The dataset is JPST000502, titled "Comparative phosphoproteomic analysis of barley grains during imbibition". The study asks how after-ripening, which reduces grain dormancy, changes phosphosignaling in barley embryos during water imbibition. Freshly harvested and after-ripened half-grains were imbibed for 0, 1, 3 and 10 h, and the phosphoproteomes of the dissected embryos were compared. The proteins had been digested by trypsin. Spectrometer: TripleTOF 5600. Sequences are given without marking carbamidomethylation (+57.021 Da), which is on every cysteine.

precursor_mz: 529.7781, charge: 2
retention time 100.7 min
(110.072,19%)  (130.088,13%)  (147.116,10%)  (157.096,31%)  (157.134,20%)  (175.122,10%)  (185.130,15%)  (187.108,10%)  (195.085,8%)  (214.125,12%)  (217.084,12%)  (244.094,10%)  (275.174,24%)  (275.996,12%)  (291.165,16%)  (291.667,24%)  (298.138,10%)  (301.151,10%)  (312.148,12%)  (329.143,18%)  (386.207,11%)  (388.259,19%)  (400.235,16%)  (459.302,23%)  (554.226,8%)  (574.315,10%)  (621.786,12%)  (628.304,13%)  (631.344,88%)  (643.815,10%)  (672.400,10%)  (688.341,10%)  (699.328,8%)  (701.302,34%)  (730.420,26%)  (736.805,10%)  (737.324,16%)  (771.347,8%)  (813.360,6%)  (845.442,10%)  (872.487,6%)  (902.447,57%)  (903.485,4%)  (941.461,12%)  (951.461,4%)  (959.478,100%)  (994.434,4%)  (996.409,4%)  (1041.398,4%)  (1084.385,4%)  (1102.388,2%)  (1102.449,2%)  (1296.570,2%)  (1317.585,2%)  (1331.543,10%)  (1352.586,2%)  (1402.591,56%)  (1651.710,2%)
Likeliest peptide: VGGDVGDALGAK
How sure: 0.99
Molecular formula: C44H75N13O17
Calculated mass: 1057.5404 Da
Precursor error: +1.2 ppm
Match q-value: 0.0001
Neutral mass: 1057.542 Da
Order not shown by the fragments: D7-A8, G10-K12
Peak identities: y11 959.478, y7 631.344, y10 902.447, b2 157.096, y8 730.420, y3 275.174, internal AL-CO 157.134, y4 388.259, b4 329.143, internal AL 185.130, y1-NH3 130.088, y11-H2O 941.461, a4 301.151, y9 845.442, y6 574.315, internal GDA 244.094